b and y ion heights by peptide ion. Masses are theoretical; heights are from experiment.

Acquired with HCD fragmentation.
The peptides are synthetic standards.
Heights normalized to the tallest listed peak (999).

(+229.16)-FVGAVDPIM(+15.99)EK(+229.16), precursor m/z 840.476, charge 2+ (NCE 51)
376.2757	240	y1
377.2386	999	b1
476.3070	300	b2
505.3183	110	y2
533.3285	559	b3
604.3656	290	b4
703.4340	50	b5
818.4610	120	b6

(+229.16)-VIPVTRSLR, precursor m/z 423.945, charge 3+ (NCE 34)
175.1190	250	y1
266.1717	20	y4 2+
288.2030	30	y2
316.6956	20	y5 2+
329.2386	260	b1
375.2350	120	y3
414.7561	280	y7 2+
442.3227	999	b2
448.3000	90	b6 2+
471.2982	200	y8 2+
491.8160	90	b7 2+
548.3580	90	b8 2+
632.3839	10	y5
638.4438	100	b4
739.4915	10	b5
828.5050	70	y7

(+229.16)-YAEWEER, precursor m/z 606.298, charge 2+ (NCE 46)
175.1190	999	y1
304.1616	559	y2
310.1454	30	y4 2+
393.2336	430	b1
433.2041	50	y3
464.2707	460	b2
593.3132	879	b3
619.2834	220	y4
748.3260	30	y5
779.3926	130	b4
819.3632	90	y6
908.4351	50	b5

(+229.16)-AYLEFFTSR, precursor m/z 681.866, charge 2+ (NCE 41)
175.1190	779	y1
262.1510	190	y2
301.2073	759	b1
363.1987	90	y3
464.2707	669	b2
510.2671	100	y4
577.3547	420	b3
657.3355	280	y5
706.3973	999	b4
786.3781	90	y6
853.4657	330	b5
899.4622	60	y7
1000.5341	40	b6
1062.5255	50	y8
1188.6139	150	b8

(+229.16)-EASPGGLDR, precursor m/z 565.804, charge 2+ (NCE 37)
175.1190	999	y1
290.1459	40	y2
359.2128	320	b1
403.2299	20	y3
430.2499	270	b2
460.2514	30	y4
517.2729	679	y5
614.3256	310	y6
671.3562	170	b5
701.3577	190	y7
728.3776	639	b6
772.3948	539	y8
841.4617	170	b7
956.4886	689	b8

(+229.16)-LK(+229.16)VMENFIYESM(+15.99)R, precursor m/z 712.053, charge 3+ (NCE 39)
175.1190	310	y1
343.2543	150	b1
350.7597	230	b2 2+
400.2939	290	b3 2+
409.1864	60	y3
465.8142	300	b4 2+
530.3354	360	b5 2+
538.2290	20	y4
587.3569	829	b6 2+
660.8911	999	b7 2+
700.5121	40	b2
701.2923	70	y5
717.4332	559	b8 2+
798.9648	170	b9 2+
814.3763	20	y6
863.4861	120	b10 2+
907.0021	30	b11 2+
930.6211	20	b4
961.4448	10	y7
980.5198	20	b12 2+
1059.6637	20	b5
1173.7065	30	b6
1320.7750	20	b7

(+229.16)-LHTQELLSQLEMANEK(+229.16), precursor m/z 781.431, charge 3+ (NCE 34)
291.1841	10	b3 2+
343.2543	30	b1
355.2133	90	b4 2+
376.2757	310	y1
411.2231	40	y5 2+
419.7346	889	b5 2+
476.2767	999	b6 2+
480.3132	90	b2
505.3183	180	y2
532.8187	390	b7 2+
576.3347	210	b8 2+
581.3608	50	b3
619.3613	430	y3
640.3640	290	b9 2+
690.3984	420	y4
696.9061	160	b10 2+
709.4194	50	b4
752.9158	30	y11 2+
761.4274	160	b11 2+
821.4388	340	y5
826.9476	20	b12 2+
838.4620	150	b5
950.4814	300	y6
951.5461	210	b6
1063.5656	140	y7
1064.6301	190	b7
1151.6622	60	b8
1191.6241	30	y8
1278.6561	60	y9
1279.7208	60	b9
1391.7402	10	y10
1521.8474	10	b11

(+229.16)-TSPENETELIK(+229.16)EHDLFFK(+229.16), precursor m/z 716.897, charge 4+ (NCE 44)
331.2179	290	b1
376.2757	669	y1
418.2499	999	b2
515.3027	80	b3
523.3442	400	y2
644.3453	659	b4
670.4125	320	y3
758.3882	440	b5
761.4451	40	y8 2+
783.4966	140	y4
817.9872	30	y9 2+
850.9772	40	b11 2+
887.4308	180	b6
898.5236	150	y5
915.4985	30	b12 2+
988.4785	60	b7
1035.5825	50	y6
1117.5211	180	b8
1230.6051	50	b9

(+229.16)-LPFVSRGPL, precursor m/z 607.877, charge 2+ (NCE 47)
229.1547	460	y2
286.1761	190	y3
343.2543	999	b1
440.3070	100	b2
442.2773	70	y4
465.2921	40	b6 2+
529.3093	140	y5
587.3754	380	b3
628.3777	130	y6
686.4438	100	b4
773.4759	50	b5
775.4461	160	y7
872.4988	599	y8
986.5984	50	b7

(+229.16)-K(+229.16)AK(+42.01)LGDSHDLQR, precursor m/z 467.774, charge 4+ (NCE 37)
175.1190	250	y1
294.2177	30	b1 2+
303.1775	60	y2
329.7362	40	b2 2+
334.6774	240	y5 2+
378.1934	210	y6 2+
414.7890	230	b3 2+
416.2616	330	y3
435.7068	20	y7 2+
446.6029	20	b8 3+
464.2176	10	y8 2+
471.3311	100	b4 2+
484.9452	200	b9 3+
499.8418	140	b5 2+
531.2885	619	y4
557.3552	999	b6 2+
565.3261	340	b11 3+
600.8713	270	b7 2+
668.3475	70	y5
755.3795	30	y6
870.4064	10	y7
927.4279	40	y8
1040.5120	20	y9

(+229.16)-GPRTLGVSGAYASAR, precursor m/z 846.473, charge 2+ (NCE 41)
175.1190	999	y1
246.1561	130	y2
287.1917	210	b1
333.1881	100	y3
404.2252	50	y4
527.8140	480	b9 2+
540.3455	100	b3
563.3325	669	b10 2+
644.8642	330	b11 2+
680.3828	200	b12 2+
695.3471	90	y7
723.8987	100	b13 2+
759.4173	60	b14 2+
782.3792	100	y8
938.4690	150	y10
1051.5531	110	y11
1054.6206	100	b9
1125.6577	180	b10
1152.6007	110	y12
1446.7903	60	b13
1517.8274	120	b14

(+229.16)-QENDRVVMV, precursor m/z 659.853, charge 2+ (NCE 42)
118.0863	60	y1
249.1267	310	y2
358.2288	549	b1
436.7248	999	b5 2+
486.2590	230	b6 2+
487.2714	460	b2
535.7932	170	b7 2+
601.3143	470	b3
603.3647	729	y5
716.3412	759	b4
832.4346	190	y7
961.4772	130	y8
1070.5792	50	b7

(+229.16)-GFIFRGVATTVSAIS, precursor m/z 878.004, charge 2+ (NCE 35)
219.1339	123	y2
287.1917	56	b1
434.2601	67	b2
503.8054	22	b7 2+
531.3011	34	y11 2+
539.3240	45	b8 2+
547.3442	45	b3
589.8478	45	b9 2+
640.3716	314	b10 2+
689.9059	292	b11 2+
694.4125	34	b4
733.4219	999	b12 2+
768.9404	651	b13 2+
825.4825	213	b14 2+
850.5137	22	b5
1061.5950	34	y11
1077.6406	11	b8
1178.6884	11	b9
1208.6633	11	y12
1279.7361	34	b10
1321.7474	11	y13
1378.8044	22	b11
1465.8364	22	b12
1536.8735	34	b13